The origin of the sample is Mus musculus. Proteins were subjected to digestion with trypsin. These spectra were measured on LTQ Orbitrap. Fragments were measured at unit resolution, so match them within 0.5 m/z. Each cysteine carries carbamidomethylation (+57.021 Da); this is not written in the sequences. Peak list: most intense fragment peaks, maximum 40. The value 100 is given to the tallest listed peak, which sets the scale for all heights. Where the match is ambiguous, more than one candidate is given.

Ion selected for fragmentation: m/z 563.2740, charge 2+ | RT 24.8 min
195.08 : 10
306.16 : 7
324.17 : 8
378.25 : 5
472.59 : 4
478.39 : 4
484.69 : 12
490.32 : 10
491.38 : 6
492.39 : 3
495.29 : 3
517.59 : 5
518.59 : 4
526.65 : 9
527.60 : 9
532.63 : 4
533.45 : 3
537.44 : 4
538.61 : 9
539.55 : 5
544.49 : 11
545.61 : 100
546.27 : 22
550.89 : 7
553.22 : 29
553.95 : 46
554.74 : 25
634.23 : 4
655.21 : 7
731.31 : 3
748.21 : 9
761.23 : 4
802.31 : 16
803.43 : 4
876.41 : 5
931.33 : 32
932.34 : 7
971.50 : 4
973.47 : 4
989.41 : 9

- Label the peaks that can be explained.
  378.25 → y3
655.21 → y5
802.31 → y6
931.33 → y7
195.08 → b2
324.17 → b3
634.23 → b5
748.21 → b6
973.47 → b8
306.16 → b3-H2O
731.31 → b6-NH3
553.95 → prec-H2O++
803.43 → y6 13C
932.34 → y7 13C

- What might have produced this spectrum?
  GHEFYNPQK[+6.0201]
Confidence: confident

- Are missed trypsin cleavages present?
  None.

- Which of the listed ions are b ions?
  b2, b3, b5, b6 and b8.

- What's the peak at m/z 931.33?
  At m/z 931.33 the ion is y7, which denotes the last 7 residues (EFYNPQK), charge 1+.

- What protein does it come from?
  mRNA export factor (Rae1, Q8C570), residues 341 to 349.